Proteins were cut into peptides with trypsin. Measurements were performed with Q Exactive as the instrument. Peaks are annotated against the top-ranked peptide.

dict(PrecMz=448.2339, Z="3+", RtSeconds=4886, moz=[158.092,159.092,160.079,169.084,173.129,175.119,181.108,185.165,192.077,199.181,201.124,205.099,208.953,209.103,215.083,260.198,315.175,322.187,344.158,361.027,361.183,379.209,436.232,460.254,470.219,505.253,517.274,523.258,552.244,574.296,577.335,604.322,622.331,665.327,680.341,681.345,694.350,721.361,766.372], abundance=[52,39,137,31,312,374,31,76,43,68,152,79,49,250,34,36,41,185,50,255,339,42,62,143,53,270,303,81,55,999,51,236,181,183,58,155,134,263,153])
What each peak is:
ion	m/z
y1-NH3	158.092
internal LS-CO	173.129
y1	175.119
a2	181.108
internal LS	201.124
internal FG	205.099
b2	209.103
y3-NH3	344.158
y3	361.183
b5	436.232
y4	460.254
b6-H2O	505.253
y5	517.274
b6	523.258
y6	574.296
b7-H2O	604.322
b7	622.331
y7	721.361
Plausible peptides:
1. AHGGLSVFGGVGER, probability 99%
Formula: C58H91N19O18
Error: +0.7 ppm
Bonds covered: 9 of 13
Neutral mass: 1341.680 Da